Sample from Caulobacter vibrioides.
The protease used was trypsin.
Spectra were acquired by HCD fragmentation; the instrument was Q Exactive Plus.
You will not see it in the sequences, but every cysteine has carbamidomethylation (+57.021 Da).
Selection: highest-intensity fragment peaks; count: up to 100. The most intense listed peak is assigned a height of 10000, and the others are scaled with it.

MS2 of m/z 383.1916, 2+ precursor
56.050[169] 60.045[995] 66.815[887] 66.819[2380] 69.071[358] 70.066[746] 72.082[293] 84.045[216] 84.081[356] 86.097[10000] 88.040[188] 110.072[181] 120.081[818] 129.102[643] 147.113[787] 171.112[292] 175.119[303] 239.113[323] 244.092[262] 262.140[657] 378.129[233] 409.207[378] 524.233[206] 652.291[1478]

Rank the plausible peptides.
IGADFDK
P(correct): 0.99

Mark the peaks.
Imm-K-NH3 (84.081) | Imm-L/I (86.097) | Imm-D (88.040) | Imm-F (120.081) | y1-H2O (129.102) | y1 (147.113) | b2 (171.112) | int GAD (244.092) | y2 (262.140) | int DFD (378.129) | y3 (409.207) | y4 (524.233) | y6 (652.291)